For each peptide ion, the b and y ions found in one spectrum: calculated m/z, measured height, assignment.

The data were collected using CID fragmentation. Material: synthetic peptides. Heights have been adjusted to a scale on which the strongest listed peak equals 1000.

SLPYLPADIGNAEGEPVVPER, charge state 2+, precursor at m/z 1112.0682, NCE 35
[401.214, 306] [y3]|[461.239, 26] [b4]
[500.283, 94] [y4]|[541.777, 1] [y10(2+)]
[574.324, 119] [b5]|[598.799, 1] [y11(2+)]
[599.351, 4] [y5]|[627.310, 1] [y12(2+)]
[671.376, 6] [b6]|[683.852, 1] [y13(2+)]
[696.404, 542] [y6]|[741.365, 2] [y14(2+)]
[742.413, 12] [b7]|[776.884, 1] [y15(2+)]
[857.440, 39] [b8]|[882.468, 365] [y8]
[963.484, 1] [y18(2+)]|[970.524, 82] [b9]
[1027.546, 18] [b10]|[1082.548, 59] [y10]
[1141.589, 32] [b11]|[1196.591, 63] [y11]
[1212.626, 34] [b12]|[1253.612, 304] [y12]
[1341.668, 63] [b13]|[1366.696, 166] [y13]
[1398.690, 15] [b14]|[1481.723, 73] [y14]
[1527.733, 265] [b15]|[1552.760, 25] [y15]
[1624.785, 6] [b16]|[1649.813, 1000] [y16]
[1723.854, 74] [b17]|[1762.897, 45] [y17]
[1822.922, 385] [b18]|[1919.975, 2] [b19]
[1925.960, 8] [y18]

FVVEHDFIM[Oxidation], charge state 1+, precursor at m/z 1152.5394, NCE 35
[346.213, 3] [b3]|[426.206, 5] [y3]
[475.255, 9] [b4]|[541.233, 9] [y4]
[612.314, 101] [b5]|[678.292, 117] [y5]
[727.341, 243] [b6]|[807.334, 56] [y6]
[874.409, 491] [b7]|[906.403, 76] [y7]
[987.493, 1000] [b8]|[1005.471, 11] [y8]

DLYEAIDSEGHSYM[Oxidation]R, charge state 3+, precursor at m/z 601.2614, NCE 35
[175.119, 2] [y1]|[229.118, 59] [b2]
[243.112, 6] [y3(2+)]|[322.154, 2] [y2]
[355.158, 10] [y5(2+)]|[383.669, 11] [y6(2+)]
[392.182, 39] [b3]|[448.190, 13] [y7(2+)]
[485.218, 7] [y3]|[491.706, 30] [y8(2+)]
[521.224, 32] [b4]|[549.219, 101] [y9(2+)]
[572.250, 21] [y4]|[592.261, 188] [b5]
[605.761, 7] [y10(2+)]|[615.767, 4] [b11(2+)]
[641.280, 218] [y11(2+)]|[659.283, 9] [b12(2+)]
[705.801, 389] [y12(2+)]|[709.309, 6] [y5]
[766.330, 8] [y6]|[787.333, 1000] [y13(2+)]
[814.333, 6] [b14(2+)]|[820.372, 8] [b7]
[843.875, 8] [y14(2+)]|[895.373, 4] [y7]
[907.404, 2] [b8]|[982.405, 4] [y8]
[1036.447, 1] [b9]|[1093.468, 1] [b10]
[1097.432, 1] [y9]|[1210.516, 1] [y10]
[1230.527, 1] [b11]